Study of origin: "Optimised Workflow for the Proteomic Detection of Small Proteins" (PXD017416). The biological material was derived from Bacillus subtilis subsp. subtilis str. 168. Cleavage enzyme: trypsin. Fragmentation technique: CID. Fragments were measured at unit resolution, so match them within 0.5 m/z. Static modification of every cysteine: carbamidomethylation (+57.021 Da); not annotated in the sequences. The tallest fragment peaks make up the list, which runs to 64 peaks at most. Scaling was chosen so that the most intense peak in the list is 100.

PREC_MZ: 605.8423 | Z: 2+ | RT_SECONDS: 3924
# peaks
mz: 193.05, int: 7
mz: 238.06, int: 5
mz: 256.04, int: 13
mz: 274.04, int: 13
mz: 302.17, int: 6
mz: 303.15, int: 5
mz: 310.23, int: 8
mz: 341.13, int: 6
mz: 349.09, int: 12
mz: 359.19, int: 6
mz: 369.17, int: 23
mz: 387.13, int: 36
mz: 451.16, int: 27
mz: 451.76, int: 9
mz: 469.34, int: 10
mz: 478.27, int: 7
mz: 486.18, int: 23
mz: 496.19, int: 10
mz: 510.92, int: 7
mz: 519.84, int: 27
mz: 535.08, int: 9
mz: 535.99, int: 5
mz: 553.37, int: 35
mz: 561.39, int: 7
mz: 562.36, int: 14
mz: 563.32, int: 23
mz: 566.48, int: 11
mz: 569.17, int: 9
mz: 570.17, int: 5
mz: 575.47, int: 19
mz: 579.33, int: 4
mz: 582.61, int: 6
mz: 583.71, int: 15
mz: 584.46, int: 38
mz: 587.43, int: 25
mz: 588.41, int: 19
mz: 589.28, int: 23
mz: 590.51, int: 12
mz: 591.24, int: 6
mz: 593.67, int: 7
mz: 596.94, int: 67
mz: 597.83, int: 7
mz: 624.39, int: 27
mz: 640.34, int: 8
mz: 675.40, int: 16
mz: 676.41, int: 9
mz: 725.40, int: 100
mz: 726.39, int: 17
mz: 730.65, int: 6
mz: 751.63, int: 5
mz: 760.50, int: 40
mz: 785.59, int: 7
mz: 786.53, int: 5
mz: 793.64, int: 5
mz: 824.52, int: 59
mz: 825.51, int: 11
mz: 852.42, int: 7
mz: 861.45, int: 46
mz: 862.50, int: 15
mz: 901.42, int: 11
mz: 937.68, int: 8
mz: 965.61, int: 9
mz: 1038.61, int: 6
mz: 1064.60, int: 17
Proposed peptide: (carb)-ETLVTAGHIVK (probable)
PTMs: carbamylation on the N-terminus
Chemical formula: C53H91N15O17
Calculated mass: 1209.6717 Da
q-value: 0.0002
Source protein: 1-deoxy-D-xylulose 5-phosphate reductoisomerase (dxr, O31753)
Position in protein: 124-134
Observed mass: 1209.670 Da
Order not shown by the fragments: none
Peak identities: b2-18 = 256.04 | b2 = 274.04 | b3-18 = 369.17 | b3 = 387.13 | y9(2+) = 469.34 | y4-18 = 478.27 | b4 = 486.18 | y4 = 496.19 | y10-18(2+) = 510.92 | y10(2+) = 519.84 | y5 = 553.37 | b5 = 587.43 | parent-18(2+) = 596.94 | y6 = 624.39 | b6-18 = 640.34 | y7 = 725.40 | y7 iso1 = 726.39 | y8 = 824.52 | y8 iso1 = 825.51 | b8 = 852.42 | y9 = 937.68 | b9 = 965.61 | y10 = 1038.61 | b10 = 1064.60